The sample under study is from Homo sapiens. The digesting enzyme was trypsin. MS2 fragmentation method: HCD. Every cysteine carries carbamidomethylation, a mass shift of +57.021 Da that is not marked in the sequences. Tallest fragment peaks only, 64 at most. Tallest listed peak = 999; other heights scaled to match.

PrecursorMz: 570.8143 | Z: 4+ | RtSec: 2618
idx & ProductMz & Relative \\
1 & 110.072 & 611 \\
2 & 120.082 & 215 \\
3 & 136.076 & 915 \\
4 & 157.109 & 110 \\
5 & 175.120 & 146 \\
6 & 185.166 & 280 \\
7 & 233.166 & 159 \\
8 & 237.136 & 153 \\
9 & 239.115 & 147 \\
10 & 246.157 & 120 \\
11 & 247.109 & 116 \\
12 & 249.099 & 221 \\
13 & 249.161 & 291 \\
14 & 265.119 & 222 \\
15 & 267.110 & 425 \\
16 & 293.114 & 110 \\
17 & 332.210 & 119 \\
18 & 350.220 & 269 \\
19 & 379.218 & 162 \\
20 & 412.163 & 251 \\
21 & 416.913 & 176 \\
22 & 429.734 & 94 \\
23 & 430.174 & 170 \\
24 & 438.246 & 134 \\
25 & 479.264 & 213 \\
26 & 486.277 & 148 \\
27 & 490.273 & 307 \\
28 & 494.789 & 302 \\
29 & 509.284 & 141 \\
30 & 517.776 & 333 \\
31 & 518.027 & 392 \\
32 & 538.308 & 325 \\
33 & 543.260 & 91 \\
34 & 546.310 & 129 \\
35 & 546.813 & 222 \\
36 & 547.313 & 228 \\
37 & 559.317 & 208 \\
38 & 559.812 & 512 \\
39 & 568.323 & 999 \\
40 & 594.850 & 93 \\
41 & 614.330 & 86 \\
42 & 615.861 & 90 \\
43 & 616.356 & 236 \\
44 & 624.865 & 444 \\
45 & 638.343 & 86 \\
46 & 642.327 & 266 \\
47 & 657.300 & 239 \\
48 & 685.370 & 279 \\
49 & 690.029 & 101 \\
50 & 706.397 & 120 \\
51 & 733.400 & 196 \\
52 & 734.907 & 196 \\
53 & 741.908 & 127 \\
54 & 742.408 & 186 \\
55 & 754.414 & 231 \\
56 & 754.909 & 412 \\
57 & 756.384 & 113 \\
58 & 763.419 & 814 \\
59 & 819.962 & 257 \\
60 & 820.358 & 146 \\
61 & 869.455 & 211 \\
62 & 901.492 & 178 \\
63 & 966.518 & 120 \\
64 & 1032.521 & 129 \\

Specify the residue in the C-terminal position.
Arginine [R].

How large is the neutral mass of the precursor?
The m/z less the proton mass (1.00728), all multiplied by 4, is 2279.228 Da.

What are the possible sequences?
IVHEYIGGYIFLSTRERAR, probability 99%

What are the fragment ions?
568.323 = y9²⁺, 136.076 = immonium Y, 763.419 = y13²⁺, 110.072 = immonium H, 559.812 = y9-NH3²⁺, 624.865 = y10²⁺, 267.110 = int(HE), 754.909 = y13-NH3²⁺, 518.027 = y17⁴⁺ isotope, 517.776 = y17⁴⁺, 490.273 = y12³⁺, 494.789 = y8²⁺, 185.166 = a2, 350.220 = b3, 642.327 = b5, 819.962 = y14²⁺, 412.163 = int(HEY-H2O), 616.356 = y10-NH3²⁺, 754.414 = y13-H2O²⁺, 265.119 = int(EY-CO), 249.099 = int(HE-H2O), 120.082 = immonium F, 479.264 = b4, 869.455 = b8, 559.317 = y9-H2O²⁺, 734.907 = y12²⁺, 901.492 = y15²⁺, 416.913 = y10³⁺, 430.174 = int(HEY), 379.218 = y9³⁺, 237.136 = int(VH), 486.277 = y8-NH3²⁺, 239.115 = int(HE-CO), 175.120 = y1, 509.284 = y13³⁺, 438.246 = y7²⁺, 1032.521 = b9, 246.157 = y2, 706.397 = y11²⁺, 332.210 = b3-H2O, 293.114 = int(EY), 157.109 = y1-H2O, 690.029 = y17³⁺, 429.734 = y7-NH3²⁺, 543.260 = int(HEYI), 615.861 = y10-H2O²⁺, 614.330 = a5